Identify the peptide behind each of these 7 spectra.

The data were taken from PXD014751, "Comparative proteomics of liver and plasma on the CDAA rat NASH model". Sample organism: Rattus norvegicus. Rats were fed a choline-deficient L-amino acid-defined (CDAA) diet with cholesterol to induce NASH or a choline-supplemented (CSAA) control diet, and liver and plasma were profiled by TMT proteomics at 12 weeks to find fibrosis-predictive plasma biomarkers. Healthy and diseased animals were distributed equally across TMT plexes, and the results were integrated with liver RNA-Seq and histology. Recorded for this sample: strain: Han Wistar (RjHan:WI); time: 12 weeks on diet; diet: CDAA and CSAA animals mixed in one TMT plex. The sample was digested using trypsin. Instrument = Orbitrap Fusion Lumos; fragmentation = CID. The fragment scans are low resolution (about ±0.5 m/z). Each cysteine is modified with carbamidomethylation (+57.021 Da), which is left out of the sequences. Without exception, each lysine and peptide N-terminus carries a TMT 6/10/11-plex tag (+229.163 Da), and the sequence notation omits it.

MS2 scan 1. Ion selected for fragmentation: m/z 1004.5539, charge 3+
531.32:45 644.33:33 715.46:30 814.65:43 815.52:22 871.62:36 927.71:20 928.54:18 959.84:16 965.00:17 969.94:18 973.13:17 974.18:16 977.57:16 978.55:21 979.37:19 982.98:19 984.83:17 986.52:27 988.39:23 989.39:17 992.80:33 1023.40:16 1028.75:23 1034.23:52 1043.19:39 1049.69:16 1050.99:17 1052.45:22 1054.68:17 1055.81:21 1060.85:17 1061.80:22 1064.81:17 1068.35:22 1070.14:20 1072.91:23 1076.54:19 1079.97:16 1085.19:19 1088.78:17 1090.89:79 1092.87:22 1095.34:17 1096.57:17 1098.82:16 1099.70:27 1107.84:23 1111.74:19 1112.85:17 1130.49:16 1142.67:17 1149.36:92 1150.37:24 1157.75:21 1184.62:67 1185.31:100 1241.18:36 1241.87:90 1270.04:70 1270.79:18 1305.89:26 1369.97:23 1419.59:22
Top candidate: IAGCLHM[Oxidation]TVETAVLIETLVALGAEVR (very likely)
Annotated peaks: 531.32 y5 | 644.33 y6 | 715.46 y7 | 814.65 y8 | 815.52 y8 M+1 | 871.62 b14²⁺ | 927.71 y9 | 992.80 y19²⁺ or b16²⁺ | 1028.75 y10 or b7 | 1034.23 b17-H2O²⁺ | 1043.19 b17²⁺ | 1090.89 b18-H2O²⁺ | 1099.70 b18²⁺ | 1111.74 b8-H2O | 1112.85 b8-H2O M+1 | 1149.36 b19²⁺ | 1157.75 y11 | 1184.62 b20²⁺ | 1241.18 b21²⁺ | 1270.04 b22²⁺ | 1270.79 y12 | 1369.97 b24²⁺ | 1419.59 b25²⁺

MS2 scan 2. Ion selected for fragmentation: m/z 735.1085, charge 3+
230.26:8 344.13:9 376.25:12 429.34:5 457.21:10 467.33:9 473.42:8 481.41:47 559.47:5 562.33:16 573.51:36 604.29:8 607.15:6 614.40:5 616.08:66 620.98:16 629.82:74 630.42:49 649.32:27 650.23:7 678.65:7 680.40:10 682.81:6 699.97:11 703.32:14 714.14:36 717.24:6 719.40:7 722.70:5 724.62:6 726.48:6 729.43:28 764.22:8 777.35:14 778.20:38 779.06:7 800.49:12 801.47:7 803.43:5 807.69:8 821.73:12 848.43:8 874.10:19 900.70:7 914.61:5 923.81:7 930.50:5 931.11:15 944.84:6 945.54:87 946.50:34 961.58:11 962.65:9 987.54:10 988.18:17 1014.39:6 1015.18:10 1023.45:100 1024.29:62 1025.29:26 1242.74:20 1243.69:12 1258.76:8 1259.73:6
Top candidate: NLFKPSLPAQSWK (near certain)
Annotated peaks: 344.13 b1 | 376.25 y1 | 429.34 a2 | 457.21 b2 | 473.42 y6²⁺ | 481.41 b4²⁺ | 562.33 y2 | 573.51 b6²⁺ or y8²⁺ | 604.29 b3 | 620.98 b7-H2O²⁺ or y12³⁺ | 629.82 b7²⁺ | 649.32 y3 | 650.23 y3 M+1 | 678.65 b8²⁺ | 714.14 b9²⁺ | 729.43 prec-H2O³⁺ | 777.35 y4 | 778.20 b10²⁺ | 800.49 y10²⁺ | 821.73 b11²⁺ | 848.43 y5 | 874.10 y11²⁺ | 914.61 b12²⁺ | 930.50 y12²⁺ | 945.54 y6 | 946.50 y6 M+1 | 961.58 b4 | 1242.74 y9 | 1243.69 y9 M+1 | 1258.76 b7 | 1259.73 b7 M+1

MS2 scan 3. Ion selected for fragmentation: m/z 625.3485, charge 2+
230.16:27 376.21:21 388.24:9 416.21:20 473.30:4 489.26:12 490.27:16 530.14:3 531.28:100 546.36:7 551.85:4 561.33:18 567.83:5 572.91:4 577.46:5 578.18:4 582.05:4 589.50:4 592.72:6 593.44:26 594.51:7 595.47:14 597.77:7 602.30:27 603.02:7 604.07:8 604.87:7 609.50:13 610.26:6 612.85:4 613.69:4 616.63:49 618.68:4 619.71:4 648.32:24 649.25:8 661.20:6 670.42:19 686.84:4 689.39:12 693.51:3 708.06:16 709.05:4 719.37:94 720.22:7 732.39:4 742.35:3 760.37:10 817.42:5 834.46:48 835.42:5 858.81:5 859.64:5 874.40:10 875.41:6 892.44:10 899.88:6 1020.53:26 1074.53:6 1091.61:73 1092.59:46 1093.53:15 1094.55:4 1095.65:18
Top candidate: WDASANK (near certain)
Annotated peaks: 376.21 y1 | 388.24 a1 | 416.21 b1 | 473.30 y2-NH3 | 490.27 y2 | 531.28 b2 | 561.33 y3 | 602.30 b3 | 616.63 prec-H2O²⁺ | 648.32 y4 | 649.25 y4 M+1 | 689.39 b4 | 719.37 y5 | 720.22 y5 M+1 | 732.39 a5 | 742.35 b5-H2O | 760.37 b5 | 817.42 y6-NH3 | 834.46 y6 | 835.42 y6 M+1 | 874.40 b6 | 875.41 b6 M+1

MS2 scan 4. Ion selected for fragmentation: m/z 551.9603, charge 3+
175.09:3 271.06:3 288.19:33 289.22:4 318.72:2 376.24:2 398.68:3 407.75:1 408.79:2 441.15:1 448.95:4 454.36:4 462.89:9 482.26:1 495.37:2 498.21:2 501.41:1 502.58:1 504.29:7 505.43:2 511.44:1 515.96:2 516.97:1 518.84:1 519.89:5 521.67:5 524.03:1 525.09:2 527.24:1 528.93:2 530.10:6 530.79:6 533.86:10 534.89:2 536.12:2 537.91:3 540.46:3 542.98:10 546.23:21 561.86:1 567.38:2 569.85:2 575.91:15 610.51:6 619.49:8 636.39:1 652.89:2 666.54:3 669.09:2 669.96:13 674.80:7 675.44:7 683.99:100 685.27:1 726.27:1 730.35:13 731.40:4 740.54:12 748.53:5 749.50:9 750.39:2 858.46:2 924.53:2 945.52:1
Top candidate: RLHCQPESELR (near certain)
Annotated peaks: 175.09 y1 | 288.19 y2 | 318.72 b3²⁺ | 398.68 b4²⁺ | 462.89 b5²⁺ | 504.29 y4 | 505.43 y4 M+1 | 546.23 prec-H2O³⁺ | 575.91 b7²⁺ | 610.51 b8-H2O²⁺ | 619.49 b8²⁺ | 674.80 b9-H2O²⁺ | 683.99 b9²⁺ | 730.35 y6 | 731.40 y6 M+1 | 740.54 b10²⁺

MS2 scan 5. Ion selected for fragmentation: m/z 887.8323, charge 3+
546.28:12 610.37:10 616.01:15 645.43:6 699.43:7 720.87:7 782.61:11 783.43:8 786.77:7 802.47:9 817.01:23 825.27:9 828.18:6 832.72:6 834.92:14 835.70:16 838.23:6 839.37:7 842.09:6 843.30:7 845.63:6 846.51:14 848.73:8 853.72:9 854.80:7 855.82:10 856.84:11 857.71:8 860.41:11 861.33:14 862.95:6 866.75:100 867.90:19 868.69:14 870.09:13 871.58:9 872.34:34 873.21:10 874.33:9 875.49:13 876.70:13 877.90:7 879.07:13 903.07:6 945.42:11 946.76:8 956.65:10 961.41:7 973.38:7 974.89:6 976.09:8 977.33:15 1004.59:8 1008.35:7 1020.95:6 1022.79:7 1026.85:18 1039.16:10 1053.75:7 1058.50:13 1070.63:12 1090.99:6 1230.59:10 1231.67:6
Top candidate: AITIASAVNCPLYIVHVM[Oxidation]SK (near certain)
Annotated peaks: 610.37 y3 | 616.01 b10²⁺ | 699.43 b5 | 720.87 b12²⁺ | 802.47 b13²⁺ | 846.51 y5 | 853.72 y12²⁺ | 903.07 y13²⁺ | 945.42 y6 | 956.65 b8 | 977.33 b16²⁺ | 1026.85 b17²⁺ | 1058.50 y7 | 1070.63 b9 | 1230.59 b10 | 1231.67 b10 M+1

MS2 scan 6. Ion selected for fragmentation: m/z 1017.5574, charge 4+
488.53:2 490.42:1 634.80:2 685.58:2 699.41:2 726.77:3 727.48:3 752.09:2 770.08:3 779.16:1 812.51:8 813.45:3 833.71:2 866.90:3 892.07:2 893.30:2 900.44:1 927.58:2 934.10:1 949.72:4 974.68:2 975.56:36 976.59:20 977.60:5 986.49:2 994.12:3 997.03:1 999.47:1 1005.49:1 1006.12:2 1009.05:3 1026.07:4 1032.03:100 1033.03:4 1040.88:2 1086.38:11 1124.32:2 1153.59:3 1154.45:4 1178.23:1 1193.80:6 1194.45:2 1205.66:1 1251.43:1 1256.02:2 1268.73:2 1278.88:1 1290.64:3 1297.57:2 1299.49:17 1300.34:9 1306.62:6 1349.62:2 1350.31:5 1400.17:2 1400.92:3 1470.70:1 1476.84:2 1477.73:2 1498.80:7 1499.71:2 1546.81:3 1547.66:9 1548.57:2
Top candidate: IDIAGIYPPVTTPFTATAEVDYGKLEENLNK (very likely)
Annotated peaks: 812.51 b6 | 813.45 b6 M+1 | 833.71 y10²⁺ | 975.56 y6 or b7 | 1032.03 y24³⁺ | 1299.49 y19²⁺ | 1400.17 y21²⁺

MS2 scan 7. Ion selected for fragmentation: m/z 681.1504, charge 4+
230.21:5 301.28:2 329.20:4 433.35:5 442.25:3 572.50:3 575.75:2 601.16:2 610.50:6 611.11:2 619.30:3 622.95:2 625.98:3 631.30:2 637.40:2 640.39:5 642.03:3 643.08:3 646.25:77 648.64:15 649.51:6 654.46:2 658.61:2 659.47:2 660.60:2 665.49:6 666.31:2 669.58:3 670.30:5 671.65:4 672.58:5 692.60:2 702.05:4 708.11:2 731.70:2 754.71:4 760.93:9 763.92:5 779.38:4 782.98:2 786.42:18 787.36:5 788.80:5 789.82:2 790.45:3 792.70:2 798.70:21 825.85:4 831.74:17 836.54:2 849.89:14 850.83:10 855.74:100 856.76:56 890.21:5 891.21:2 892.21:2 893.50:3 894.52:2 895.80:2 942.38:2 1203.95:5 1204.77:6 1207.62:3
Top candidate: VLSAADKTNIKNCWGK (near certain)
Annotated peaks: 329.20 b1 | 433.35 y2 | 442.25 b2 | 619.30 y3 | 622.95 b8²⁺ | 646.25 y10³⁺ | 648.64 b12³⁺ | 760.93 y14³⁺ | 779.38 y4 | 786.42 b6 | 787.36 b6 M+1 | 798.70 y15³⁺ | 893.50 y5 | 894.52 y5 M+1